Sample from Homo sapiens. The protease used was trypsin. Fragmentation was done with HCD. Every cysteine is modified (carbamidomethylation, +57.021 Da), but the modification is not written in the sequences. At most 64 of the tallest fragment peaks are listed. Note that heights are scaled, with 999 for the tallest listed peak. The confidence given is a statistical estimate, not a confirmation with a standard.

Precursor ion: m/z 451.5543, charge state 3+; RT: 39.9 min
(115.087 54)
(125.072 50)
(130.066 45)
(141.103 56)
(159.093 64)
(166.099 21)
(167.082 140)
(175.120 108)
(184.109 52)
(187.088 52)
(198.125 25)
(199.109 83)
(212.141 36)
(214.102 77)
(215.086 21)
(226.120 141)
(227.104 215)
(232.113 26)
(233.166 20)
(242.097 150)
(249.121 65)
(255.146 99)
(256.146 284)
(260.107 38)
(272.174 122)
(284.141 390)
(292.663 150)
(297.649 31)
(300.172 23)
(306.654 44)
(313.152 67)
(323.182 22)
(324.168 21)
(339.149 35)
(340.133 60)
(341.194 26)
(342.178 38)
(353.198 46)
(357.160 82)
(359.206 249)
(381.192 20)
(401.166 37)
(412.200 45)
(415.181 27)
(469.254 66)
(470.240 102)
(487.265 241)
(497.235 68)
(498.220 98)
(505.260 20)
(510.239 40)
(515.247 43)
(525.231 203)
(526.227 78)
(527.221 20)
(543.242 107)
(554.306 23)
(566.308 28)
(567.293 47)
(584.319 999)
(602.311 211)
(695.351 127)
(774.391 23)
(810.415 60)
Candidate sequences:
1) QMPWPEPQSPR, secure
Mods: none; Formula: C60H89N17O17S; Theoretical neutral mass: 1351.6343 Da; Matched intensity: 75%; Cleavages seen: 8 of 10; Source protein: Serine/threonine-protein kinase PAK 6 (PAK6, Q9NQU5); Neutral mass: 1351.641 Da; Order not shown by the fragments: Q1-M2, P5-E6
Annotated peaks: 584.32: y5, 284.14: internal PW, 256.15: internal PW-CO, 359.21: y3, 487.27: y4, 227.10: internal PE, 525.23: b4-H2O, 292.66: y5²⁺, 242.10: b2-H2O, 226.12: internal PQ, 695.35: y6-H2O, 272.17: y2, 175.12: y1, 543.24: b4, 470.24: y4-NH3, 255.15: y2-NH3, 199.11: internal PE-CO, 357.16: b3, 313.15: internal PQS, 469.25: y4-H2O, 159.09: W immonium, 340.13: b3-NH3, 810.42: y7, 567.29: y5-NH3, 515.25: a4, 510.24: internal PWPE, 260.11: b2, 342.18: y3-NH3, 339.15: b3-H2O, 566.31: y5-H2O, 415.18: internal MPW, 341.19: y3-H2O, 232.11: a2, 198.13: internal PQ-CO, 381.19: internal PWP